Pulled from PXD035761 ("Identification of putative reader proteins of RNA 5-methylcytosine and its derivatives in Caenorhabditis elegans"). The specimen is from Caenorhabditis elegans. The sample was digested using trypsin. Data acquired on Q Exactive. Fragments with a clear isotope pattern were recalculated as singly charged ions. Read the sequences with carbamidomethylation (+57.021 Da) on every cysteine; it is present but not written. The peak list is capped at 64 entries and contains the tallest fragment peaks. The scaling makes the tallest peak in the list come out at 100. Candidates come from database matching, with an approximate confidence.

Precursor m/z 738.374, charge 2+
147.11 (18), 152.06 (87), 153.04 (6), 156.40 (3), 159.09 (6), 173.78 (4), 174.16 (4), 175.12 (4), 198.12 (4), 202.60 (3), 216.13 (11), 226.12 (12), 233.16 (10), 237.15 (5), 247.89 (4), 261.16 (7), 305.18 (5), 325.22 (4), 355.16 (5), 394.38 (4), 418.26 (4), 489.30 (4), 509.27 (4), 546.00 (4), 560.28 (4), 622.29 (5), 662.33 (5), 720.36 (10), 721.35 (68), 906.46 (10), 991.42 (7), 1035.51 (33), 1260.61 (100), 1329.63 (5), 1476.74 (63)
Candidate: KSPQEMIDELSAK (prob. 99%)
Modifications: none
Molecular formula: C62H106N16O23S
Monoisotopic mass: 1474.7337 Da
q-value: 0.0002
Precursor neutral mass: 1474.733 Da
Order taken from the database: K1-S2, P3-Q4, M6-I7, D8-E9, S11-A12
Interpreted peaks: 147.11 y(1), 305.18 y(3), 418.26 y(4), 662.33 y(6), 906.46 y(8), 1035.51 y(9), 1260.61 y(11), 216.13 b(2), 1329.63 b(12), 622.29 y(11)-NH3 2+, 198.12 b(2)-H2O, 355.16 int PQE